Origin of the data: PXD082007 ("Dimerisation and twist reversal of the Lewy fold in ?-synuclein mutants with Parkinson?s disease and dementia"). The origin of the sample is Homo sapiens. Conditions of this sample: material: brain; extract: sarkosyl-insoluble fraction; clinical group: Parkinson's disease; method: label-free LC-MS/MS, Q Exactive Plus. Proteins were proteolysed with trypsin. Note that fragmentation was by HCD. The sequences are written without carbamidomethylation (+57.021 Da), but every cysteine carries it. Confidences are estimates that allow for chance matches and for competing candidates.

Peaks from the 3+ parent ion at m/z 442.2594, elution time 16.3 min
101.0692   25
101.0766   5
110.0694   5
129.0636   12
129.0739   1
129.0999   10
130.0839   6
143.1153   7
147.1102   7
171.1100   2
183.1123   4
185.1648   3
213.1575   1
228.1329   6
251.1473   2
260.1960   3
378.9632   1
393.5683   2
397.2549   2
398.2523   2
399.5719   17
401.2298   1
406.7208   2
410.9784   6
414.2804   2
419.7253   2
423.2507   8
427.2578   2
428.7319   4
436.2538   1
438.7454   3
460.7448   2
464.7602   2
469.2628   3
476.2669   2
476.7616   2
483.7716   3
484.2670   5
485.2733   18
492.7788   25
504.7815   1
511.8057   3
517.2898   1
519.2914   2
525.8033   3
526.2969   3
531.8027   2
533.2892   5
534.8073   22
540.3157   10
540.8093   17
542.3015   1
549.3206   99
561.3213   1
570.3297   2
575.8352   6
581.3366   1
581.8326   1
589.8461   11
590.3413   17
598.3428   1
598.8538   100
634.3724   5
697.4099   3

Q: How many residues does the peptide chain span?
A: Peptide length = 12 residues.

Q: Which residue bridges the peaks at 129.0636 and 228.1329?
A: The peaks are 99.0693 apart, matching valine (V) with residue mass 99.0684.

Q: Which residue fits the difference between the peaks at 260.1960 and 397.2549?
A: Between the peaks lies a gap of 137.0589, matching histidine (H), for which the residue mass is 137.0589.

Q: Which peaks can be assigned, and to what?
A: [(147.11, "y1 +K"), (260.20, "y2 +L"), (397.25, "y3 +H"), (697.41, "y6 +GSR"), (427.26, "y7^2+ +R"), (492.78, "y8^2+ +M"), (549.32, "y9^2+ +L"), (598.85, "y10^2+ +V"), (399.57, "y10^3+"), (634.37, "y11^2+ +A"), (423.25, "y11^3+"), (129.06, "b2 +GA"), (228.13, "b3 +V"), (464.76, "b9^2+"), (533.29, "b10^2+ +H"), (130.08, "y1-NH3"), (483.77, "y8-H2O^2+"), (484.27, "y8-NH3^2+"), (540.32, "y9-H2O^2+"), (540.81, "y9-NH3^2+"), (589.85, "y10-H2O^2+"), (590.34, "y10-NH3^2+"), (101.07, "a2"), (436.25, "prec-H2O^3+"), (185.16, "internal VL-CO"), (213.16, "internal VL"), (251.15, "internal HL"), (401.23, "internal LMR"), (110.07, "immonium H")]

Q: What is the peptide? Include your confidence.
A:
1. GAVLMRGSRHLK - near certain